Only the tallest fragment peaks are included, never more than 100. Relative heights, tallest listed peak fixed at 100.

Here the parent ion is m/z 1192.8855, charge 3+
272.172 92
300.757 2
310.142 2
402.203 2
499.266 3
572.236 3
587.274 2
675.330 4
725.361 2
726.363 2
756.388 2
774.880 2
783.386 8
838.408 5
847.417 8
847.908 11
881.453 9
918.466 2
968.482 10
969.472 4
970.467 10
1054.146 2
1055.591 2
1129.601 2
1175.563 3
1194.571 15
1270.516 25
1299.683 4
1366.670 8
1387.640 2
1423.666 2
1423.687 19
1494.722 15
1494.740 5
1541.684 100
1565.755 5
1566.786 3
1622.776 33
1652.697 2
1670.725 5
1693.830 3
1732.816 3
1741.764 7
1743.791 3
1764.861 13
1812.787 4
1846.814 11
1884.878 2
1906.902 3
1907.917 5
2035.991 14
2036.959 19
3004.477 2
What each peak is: {"y2+ +PR": 272.172, "y5+ +EAD": 587.274, "y10+": 970.467, "y17+": 1541.684, "y18+ +E": 1670.725, "y19+ +A": 1741.764, "y20+ +A": 1812.787, "b5+": 499.266, "b7+ +PE": 725.361, "b9+ +GV": 881.453, "b10+ +S": 968.482, "b12+ +PE": 1194.571, "b14+ +TA": 1366.670, "b15+ +G": 1423.687, "b16+ +A": 1494.722, "b17+ +A": 1565.755, "b17++": 783.386, "b18+ +G": 1622.776, "b19+ +A": 1693.830, "b19++": 847.417, "b20+ +A": 1764.861, "b22+ +AA": 1906.902, "b23+ +E": 2035.991, "y18-H2O+": 1652.697, "b14-NH3++": 675.330, "b17-NH3++": 774.880, "b19-H2O++": 838.408, "b22+ 13C": 1907.917}
Plausible peptides:
1. N[+0.9840]GVARPEGVSPETAGAAGAAAAEPGSGSGEASGPAEADPR [85%]
Precursor error: -0.4 ppm
Cleavages seen: 18 of 39
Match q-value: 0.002
From protein: Zinc-responsive transcriptional regulator (SRIMR7_24235, A0ABY3Z4M2)
Protein positions: 6-45
Species: Streptomyces rimosus
Residues the ladder does not order: N1-R5, P6-E7, G8-V9, P11-E12, T13-A14, P24-E30, A31-A35, E36-D38, P39-R40

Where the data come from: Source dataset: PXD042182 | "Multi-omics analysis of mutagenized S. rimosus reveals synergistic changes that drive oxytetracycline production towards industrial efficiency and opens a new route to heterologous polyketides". The sample is from Streptomyces rimosus subsp. rimosus. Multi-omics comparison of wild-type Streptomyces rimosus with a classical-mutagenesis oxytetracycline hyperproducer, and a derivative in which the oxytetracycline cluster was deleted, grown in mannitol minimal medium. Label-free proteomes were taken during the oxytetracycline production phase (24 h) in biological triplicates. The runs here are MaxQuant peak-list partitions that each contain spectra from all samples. Experimental condition: material: cells. For digestion, trypsin was used. Mass spectrometer used: Q Exactive HF. Multiply charged fragments may be listed at their singly charged m/z, since the data were charge-deconvoluted.